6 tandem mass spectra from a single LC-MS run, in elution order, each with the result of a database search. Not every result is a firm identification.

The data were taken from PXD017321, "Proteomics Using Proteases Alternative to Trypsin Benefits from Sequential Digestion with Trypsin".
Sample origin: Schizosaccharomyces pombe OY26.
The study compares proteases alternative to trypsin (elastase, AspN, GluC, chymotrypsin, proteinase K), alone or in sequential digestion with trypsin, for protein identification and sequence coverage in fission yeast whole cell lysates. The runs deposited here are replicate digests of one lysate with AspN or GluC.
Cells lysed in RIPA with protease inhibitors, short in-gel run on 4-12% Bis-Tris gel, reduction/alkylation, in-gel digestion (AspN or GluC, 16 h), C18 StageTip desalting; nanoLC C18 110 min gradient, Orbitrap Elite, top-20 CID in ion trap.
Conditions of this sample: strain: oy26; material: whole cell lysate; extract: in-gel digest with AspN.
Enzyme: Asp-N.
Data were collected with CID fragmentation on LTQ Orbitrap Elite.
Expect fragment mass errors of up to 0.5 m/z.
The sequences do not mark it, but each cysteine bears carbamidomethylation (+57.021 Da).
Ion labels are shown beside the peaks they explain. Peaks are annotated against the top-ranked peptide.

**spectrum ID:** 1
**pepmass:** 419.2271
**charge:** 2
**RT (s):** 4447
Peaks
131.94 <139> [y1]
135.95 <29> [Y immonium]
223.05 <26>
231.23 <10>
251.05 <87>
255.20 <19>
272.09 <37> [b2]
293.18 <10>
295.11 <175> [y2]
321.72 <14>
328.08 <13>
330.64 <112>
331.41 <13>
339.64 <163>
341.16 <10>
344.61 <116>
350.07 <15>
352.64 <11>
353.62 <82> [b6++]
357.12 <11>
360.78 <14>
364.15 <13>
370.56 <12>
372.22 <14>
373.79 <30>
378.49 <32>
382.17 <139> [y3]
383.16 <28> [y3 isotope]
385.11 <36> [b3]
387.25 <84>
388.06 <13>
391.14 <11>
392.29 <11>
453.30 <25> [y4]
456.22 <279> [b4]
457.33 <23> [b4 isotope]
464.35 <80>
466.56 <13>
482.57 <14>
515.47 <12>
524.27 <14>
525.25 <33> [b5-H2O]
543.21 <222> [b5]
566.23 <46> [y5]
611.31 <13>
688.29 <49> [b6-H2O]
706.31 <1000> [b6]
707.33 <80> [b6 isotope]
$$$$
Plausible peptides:
1) DRLASYL [0.99]
Calculated monoisotopic mass: 836.4392 Da
Intensity explained: 71%
Bond coverage: 5 of 6
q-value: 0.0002
Observed mass: 836.440 Da
Order not shown by the fragments: D1-R2

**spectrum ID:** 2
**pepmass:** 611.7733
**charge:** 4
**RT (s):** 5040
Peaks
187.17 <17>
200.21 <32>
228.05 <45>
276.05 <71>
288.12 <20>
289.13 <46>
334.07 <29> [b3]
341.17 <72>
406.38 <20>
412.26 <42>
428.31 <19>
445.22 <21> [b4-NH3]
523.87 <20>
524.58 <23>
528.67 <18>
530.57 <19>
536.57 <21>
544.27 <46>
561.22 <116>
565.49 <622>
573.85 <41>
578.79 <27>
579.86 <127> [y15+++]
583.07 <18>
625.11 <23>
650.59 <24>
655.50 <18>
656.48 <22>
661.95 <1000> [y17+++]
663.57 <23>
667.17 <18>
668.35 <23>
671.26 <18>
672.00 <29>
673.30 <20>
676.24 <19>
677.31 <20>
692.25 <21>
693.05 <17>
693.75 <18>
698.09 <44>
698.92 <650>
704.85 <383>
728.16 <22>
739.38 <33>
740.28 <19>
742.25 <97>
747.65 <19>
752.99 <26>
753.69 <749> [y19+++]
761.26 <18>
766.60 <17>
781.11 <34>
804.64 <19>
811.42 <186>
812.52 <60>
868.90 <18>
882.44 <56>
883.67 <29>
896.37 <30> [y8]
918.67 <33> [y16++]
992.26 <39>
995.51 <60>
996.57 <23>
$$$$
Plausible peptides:
1) DAFQFVEEHGEVCPANWHKGS [0.99]
Calculated monoisotopic mass: 2443.0651 Da
Intensity explained: 36%
Bond coverage: 6 of 20
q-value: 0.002
Observed mass: 2443.064 Da
Order not shown by the fragments: D1-A2, E7-C13, P14-S21

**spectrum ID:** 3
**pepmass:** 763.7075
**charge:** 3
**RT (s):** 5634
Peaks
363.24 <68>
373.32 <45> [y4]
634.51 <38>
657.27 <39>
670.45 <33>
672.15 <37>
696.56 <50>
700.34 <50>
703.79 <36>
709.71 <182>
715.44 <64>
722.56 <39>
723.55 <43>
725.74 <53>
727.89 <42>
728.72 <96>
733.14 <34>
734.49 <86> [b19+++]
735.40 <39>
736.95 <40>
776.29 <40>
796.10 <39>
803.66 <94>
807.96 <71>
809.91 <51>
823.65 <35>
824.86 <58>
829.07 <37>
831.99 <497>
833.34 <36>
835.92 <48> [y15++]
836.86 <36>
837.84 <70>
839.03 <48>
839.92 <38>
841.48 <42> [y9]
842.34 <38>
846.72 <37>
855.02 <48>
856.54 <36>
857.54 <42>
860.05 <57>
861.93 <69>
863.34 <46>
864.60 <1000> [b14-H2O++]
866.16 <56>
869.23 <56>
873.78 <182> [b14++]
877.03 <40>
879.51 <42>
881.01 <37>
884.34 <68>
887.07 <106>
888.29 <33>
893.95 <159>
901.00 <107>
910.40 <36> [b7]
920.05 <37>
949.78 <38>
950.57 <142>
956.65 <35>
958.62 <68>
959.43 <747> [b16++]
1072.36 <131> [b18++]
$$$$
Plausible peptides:
1) DYVLKYKDYLM[Oxidation]TPVGNPEGA [0.90]
Calculated monoisotopic mass: 2288.1035 Da
Intensity explained: 40%
Bond coverage: 7 of 19
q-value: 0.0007
Observed mass: 2288.101 Da
Order not shown by the fragments: D1-K5, Y6-K7, D8-M11, T12-V14, G15-N16, P17-E18

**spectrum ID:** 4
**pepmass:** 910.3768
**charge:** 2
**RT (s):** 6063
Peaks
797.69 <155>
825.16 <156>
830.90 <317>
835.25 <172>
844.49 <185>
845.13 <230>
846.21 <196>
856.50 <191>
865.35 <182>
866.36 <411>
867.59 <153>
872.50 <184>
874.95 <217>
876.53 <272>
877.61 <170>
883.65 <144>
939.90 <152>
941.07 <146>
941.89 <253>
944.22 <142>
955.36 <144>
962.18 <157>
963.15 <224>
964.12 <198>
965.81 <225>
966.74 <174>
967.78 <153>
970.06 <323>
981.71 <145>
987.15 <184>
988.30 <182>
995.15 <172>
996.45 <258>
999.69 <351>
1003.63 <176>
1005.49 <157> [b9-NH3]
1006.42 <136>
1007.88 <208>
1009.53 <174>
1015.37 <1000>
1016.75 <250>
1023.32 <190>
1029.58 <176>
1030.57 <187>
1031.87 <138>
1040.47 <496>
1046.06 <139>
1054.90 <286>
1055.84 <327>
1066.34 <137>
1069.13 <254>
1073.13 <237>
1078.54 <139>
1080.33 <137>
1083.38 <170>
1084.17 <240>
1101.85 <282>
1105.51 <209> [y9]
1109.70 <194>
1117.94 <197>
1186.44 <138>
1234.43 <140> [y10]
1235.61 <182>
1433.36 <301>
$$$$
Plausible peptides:
1) DSNAVVECFNSYQSEA [0.60]
Observed mass: 1818.739 Da

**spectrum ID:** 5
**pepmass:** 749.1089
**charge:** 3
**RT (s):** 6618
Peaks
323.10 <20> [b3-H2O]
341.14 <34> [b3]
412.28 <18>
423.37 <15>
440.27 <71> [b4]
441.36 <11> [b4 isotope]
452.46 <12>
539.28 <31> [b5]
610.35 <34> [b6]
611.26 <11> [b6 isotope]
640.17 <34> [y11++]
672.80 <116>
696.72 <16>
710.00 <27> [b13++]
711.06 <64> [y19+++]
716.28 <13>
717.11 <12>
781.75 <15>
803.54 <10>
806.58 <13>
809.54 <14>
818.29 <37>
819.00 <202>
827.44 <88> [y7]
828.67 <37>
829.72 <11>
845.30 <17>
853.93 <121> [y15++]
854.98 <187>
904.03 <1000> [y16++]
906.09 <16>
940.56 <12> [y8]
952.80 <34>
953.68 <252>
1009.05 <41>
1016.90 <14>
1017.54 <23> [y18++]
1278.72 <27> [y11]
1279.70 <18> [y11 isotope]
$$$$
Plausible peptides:
1) DPQVVAPFLPKLLPGLYHIK [0.90]
Calculated monoisotopic mass: 2244.3034 Da
Intensity explained: 60%
Bond coverage: 9 of 19
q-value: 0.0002
Observed mass: 2244.305 Da
Order not shown by the fragments: P7-L9, P10-L12, P14-K20

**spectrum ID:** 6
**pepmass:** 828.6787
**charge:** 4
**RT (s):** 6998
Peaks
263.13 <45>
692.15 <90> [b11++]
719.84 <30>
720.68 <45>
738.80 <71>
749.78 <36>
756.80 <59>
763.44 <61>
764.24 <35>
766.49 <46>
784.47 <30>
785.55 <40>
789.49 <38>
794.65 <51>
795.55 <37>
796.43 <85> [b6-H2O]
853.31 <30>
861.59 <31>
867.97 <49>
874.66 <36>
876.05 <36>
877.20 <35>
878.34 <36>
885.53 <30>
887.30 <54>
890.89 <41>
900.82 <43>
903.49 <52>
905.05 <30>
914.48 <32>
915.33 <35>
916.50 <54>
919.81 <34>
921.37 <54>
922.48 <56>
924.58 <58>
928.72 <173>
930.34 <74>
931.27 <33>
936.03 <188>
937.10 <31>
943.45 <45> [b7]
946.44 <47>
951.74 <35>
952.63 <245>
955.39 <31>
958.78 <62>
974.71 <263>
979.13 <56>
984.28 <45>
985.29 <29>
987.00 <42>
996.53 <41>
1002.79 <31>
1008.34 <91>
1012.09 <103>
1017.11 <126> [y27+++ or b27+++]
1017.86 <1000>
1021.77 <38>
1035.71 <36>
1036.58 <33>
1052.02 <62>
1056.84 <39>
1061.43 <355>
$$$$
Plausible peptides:
1) DFEYQMEIAKKLTCAAVAIKRAEDAPVMI [0.90]
Calculated monoisotopic mass: 3310.6764 Da
Intensity explained: 7%
Bond coverage: 2 of 28
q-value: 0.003
Observed mass: 3310.686 Da
Order not shown by the fragments: D1-E7, I8-K11, L12-I29